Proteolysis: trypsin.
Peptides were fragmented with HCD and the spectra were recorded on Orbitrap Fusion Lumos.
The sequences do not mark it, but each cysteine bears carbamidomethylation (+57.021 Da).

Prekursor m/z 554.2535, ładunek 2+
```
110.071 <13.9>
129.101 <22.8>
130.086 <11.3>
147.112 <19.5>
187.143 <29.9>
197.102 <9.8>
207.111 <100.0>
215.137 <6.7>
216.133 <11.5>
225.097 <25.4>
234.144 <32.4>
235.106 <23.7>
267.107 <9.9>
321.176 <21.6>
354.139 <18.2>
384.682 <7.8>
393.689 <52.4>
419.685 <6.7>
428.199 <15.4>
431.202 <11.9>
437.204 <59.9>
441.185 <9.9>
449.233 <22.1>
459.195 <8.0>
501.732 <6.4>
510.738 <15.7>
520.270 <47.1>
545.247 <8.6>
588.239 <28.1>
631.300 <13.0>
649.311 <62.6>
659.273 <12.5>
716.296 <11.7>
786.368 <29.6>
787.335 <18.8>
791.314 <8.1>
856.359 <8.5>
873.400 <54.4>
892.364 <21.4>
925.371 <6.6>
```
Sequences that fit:
#1 SFSHQ(+0.98)AGASSK (99%)
PTMs: deamidation on Q5
Elemental formula: C46H70N14O18
Calculated mass: 1106.4993 Da
Mass error: -6.1 ppm
Explained intensity: 91%
Cleavages seen: 10 of 10
Fragment annotation: y(1) 147.112, y(2) 234.144, y(3) 321.176, y(5) 449.233, y(6) 520.270, y(7) 649.311, y(8) 786.368, y(8)++ 393.689, y(9) 873.400, y(9)++ 437.204, y(10)++ 510.738, b(2) 235.106, b(4) 459.195, b(5) 588.239, b(6) 659.273, b(7) 716.296, b(8) 787.335, y(1)-H2O 129.101, y(1)-NH3 130.086, y(2)-H2O 216.133, y(7)-H2O 631.300, y(8)-H2O++ 384.682, y(9)-H2O++ 428.199, y(10)-H2O++ 501.732, b(4)-H2O 441.185, b(9)-H2O 856.359, a(2) 207.111, a(4) 431.202, precursor-H2O++ 545.247, internal SH-CO 197.102, internal SH 225.097, internal HQ(+0.98) 267.107, internal SHQ(+0.98) 354.139, H immonium 110.071